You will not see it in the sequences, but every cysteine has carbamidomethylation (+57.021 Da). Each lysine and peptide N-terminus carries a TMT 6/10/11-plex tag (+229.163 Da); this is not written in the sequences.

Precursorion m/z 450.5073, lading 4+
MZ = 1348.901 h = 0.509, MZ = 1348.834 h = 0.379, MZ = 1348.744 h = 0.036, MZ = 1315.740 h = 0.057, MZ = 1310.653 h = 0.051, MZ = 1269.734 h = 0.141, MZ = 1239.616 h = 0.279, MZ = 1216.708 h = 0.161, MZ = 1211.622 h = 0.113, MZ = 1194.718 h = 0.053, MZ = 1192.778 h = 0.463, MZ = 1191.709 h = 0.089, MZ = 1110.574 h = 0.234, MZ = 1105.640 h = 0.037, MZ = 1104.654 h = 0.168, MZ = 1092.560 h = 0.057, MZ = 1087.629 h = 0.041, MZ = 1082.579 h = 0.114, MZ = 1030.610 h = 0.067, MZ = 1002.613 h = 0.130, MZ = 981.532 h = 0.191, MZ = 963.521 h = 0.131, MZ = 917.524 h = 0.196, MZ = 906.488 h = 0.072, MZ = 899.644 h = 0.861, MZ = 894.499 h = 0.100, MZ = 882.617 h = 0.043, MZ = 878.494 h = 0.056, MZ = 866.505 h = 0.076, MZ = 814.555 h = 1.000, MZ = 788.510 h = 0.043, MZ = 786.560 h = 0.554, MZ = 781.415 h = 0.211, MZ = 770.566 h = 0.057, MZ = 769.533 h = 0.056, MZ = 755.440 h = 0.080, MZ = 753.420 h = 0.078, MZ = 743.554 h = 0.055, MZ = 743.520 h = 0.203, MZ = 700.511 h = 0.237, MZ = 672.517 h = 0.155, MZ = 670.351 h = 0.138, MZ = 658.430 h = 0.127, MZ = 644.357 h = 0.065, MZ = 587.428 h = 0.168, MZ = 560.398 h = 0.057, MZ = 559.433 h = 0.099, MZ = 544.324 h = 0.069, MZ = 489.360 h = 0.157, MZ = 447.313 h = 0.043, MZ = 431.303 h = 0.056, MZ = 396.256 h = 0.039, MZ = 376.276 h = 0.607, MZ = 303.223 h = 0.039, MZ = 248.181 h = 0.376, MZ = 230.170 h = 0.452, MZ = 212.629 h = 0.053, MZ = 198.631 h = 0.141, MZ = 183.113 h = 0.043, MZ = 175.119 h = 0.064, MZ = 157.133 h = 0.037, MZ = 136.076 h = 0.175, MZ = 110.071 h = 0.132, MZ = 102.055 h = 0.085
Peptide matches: {"REEHLSEEAIK": "high, 99%"}
Mods: only the fixed ones | Molecular formula: C72[13C]8H133N19[15N]2O25 | Calculated monoisotopic mass: 1797.9991 Da | Precursor error: +0.6 ppm | Intensity explained: 29% | Bond coverage: 8 of 10 | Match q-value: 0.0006 | From protein: Aftiphilin (AFTPH, Q6ULP2) | Taxon: Homo sapiens | Observed mass: 1798.000 Da
Peak assignments:
102.055 → Imm-E
110.071 → Imm-H
230.170 → cleaved tag
376.276 → y(1)
489.360 → y(2)
560.398 → y(3)
644.357 → b(3)
753.420 → a(4)
781.415 → b(4)
866.505 → a(5)
894.499 → b(5)
963.521 → b(6)-H2O
981.532 → b(6)
1082.579 → a(7)
1092.560 → b(7)-H2O
1110.574 → b(7)
1211.622 → a(8)
1239.616 → b(8)
1310.653 → b(9)

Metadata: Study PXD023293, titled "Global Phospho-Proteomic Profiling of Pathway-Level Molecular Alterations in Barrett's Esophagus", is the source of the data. The sample originates from Homo sapiens. Sample details: material: esophageal biopsy; multiplexed: Barrett's esophagus, paired adjacent normal and non-Barrett's control biopsies. Protease: trypsin. Tandem mass spectra were obtained on Q Exactive HF-X. Fragment m/z values are singly charged equivalents where a charge could be assigned, and as recorded otherwise.